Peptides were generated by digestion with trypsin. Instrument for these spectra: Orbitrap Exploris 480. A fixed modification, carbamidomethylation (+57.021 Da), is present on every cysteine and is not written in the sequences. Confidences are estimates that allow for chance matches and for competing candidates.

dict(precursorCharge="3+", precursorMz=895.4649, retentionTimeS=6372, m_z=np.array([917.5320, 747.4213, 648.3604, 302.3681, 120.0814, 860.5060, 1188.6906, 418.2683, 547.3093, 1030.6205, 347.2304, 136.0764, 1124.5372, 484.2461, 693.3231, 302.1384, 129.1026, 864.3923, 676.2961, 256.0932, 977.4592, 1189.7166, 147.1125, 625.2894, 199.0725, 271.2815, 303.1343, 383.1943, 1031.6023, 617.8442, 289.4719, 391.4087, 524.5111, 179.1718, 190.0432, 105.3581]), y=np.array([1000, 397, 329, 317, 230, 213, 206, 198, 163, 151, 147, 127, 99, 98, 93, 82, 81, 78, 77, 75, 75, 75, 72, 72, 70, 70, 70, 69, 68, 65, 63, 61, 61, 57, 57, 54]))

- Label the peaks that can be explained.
  120.0814: Imm-F
129.1026: y1-H2O
136.0764: Imm-Y
147.1125: y1
302.1384: internal TEA
303.1343: b4
347.2304: y3
418.2683: y4
547.3093: y5
648.3604: y6
676.2961: b7-NH3
693.3231: b7
747.4213: y7
860.5060: y8
864.3923: b9
917.5320: y9
977.4592: b10
1030.6205: y10
1124.5372: b11
1188.6906: y12

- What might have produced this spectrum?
  SSAGYNLNGLFVGSEGTLGIVTEATVK
Confidence: confident, 99%

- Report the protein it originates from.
  D-lactate dehydrogenase [cytochrome] 1, mitochondrial (DLD1, P32891), residues 297 to 323.

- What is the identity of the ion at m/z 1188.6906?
  Peak m/z 1188.6906 -> y12: the last 12 residues (GTLGIVTEATVK), charge 1+.

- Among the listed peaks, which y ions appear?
  y1, y3, y4, y5, y6, y7, y8, y9, y10 and y12.